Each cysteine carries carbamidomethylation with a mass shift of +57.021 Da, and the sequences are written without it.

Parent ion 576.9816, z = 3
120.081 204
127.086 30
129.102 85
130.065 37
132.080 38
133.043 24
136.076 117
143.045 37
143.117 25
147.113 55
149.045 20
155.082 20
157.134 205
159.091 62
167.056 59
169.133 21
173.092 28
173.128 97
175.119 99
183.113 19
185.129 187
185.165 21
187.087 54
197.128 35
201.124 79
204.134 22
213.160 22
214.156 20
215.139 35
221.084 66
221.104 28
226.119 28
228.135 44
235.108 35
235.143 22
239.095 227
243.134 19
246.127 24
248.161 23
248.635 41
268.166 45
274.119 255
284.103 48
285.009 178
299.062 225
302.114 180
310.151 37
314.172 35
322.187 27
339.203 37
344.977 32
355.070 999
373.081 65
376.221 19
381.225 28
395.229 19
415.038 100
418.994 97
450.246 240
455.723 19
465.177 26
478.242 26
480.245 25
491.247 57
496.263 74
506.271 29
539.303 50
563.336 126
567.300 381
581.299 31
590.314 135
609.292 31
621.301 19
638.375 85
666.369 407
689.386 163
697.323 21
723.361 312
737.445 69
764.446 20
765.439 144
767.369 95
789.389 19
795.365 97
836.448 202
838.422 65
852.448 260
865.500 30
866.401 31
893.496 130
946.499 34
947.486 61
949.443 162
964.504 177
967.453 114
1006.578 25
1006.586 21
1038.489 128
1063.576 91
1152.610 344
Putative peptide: RNPQAVVQLCLGAFR
Posterior probability: 99%
Runners-up: -
Mods: only the fixed ones
Molecular formula: C75H125N25O20S
Calculated mass: 1727.9253 Da
Mass error: -1.4 ppm
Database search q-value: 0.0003
Neutral mass: 1727.923 Da
Residues whose order the peaks leave open: R1-Q4, G12-A13
What each peak is: 175.119 = y1; 322.187 = y2; 450.246 = y4; 563.336 = y5; 723.361 = y6; 836.448 = y7; 964.504 = y8; 1063.576 = y9; 496.263 = b4; 248.635 = b4^2; 567.300 = b5; 666.369 = b6; 765.439 = b7; 893.496 = b8; 1006.578 = b9; 947.486 = y8-NH3; 539.303 = a5; 638.375 = a6; 737.445 = a7; 865.500 = a8; 120.081 = imm. F; 133.043 = imm. C(cam)

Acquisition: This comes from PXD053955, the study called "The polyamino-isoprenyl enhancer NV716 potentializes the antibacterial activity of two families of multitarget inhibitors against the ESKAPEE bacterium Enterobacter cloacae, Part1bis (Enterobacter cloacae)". organism=Enterobacter cloacae. Sample details: strain: ATCC 23355; material: cell lysate; extract: streptavidin enrichment of click-labelled proteins. The enzyme used for digestion was trypsin. Analysis was carried out on Q Exactive Plus. The software merged each recognised isotope cluster into one peak at charge 1.